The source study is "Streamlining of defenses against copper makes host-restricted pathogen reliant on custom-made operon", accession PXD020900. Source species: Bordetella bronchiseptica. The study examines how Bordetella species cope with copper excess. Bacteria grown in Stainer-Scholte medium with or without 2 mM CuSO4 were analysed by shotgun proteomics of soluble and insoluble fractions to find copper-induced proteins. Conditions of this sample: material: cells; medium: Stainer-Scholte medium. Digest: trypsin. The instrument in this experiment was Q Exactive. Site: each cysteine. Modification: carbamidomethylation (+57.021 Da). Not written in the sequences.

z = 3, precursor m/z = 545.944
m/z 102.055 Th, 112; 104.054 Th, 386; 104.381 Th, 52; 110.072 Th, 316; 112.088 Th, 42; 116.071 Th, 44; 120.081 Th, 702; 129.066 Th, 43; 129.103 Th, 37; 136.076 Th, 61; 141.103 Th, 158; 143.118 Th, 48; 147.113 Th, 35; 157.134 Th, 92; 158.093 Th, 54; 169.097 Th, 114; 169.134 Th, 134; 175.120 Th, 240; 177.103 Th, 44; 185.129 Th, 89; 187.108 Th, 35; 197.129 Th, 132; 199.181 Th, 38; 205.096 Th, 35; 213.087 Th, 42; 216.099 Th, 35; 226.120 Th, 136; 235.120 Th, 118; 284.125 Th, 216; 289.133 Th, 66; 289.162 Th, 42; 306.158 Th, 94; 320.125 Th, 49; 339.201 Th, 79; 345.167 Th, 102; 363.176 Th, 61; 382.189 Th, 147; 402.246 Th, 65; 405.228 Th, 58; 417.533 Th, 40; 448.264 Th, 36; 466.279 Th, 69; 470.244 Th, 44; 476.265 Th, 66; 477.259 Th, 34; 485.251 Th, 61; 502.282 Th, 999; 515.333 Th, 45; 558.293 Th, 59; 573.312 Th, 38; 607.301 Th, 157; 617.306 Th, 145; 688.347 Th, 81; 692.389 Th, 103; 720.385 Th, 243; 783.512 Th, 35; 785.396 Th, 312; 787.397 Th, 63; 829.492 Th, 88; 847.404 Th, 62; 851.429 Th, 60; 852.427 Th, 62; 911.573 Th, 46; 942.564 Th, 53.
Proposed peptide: FPHPQLMPADPVMR (very strong)
Mods: none
Elemental formula: C74H114N20O18S2
Calculated mass: 1634.8061 Da
Matched intensity: 77%
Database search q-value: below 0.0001
Protein: Glutathione S-transferase (L490_4696, A0ABR4RKU8)
Location: 74-87
Explained peaks:
175.120,y1
306.158,y2
405.228,y3
502.282,y4
617.306,y5
688.347,y6
785.396,y7
382.189,b3
607.301,b5
720.385,b6
851.429,b7
158.093,y1-NH3
289.133,y2-NH3
485.251,y4-NH3
692.389,a6
141.103,internal-PA-CO
169.097,internal-PA
169.134,internal-PV-CO
197.129,internal-PV
213.087,internal-DP
226.120,internal-PQ
235.120,internal-PH
284.125,internal-PAD
339.201,internal-PQL
363.176,internal-HPQ
470.244,internal-PQLM
476.265,internal-HPQL
573.312,internal-PHPQL
104.054,immonium M
110.072,immonium H
112.088,immonium R-NH3
120.081,immonium F
852.427,b7+i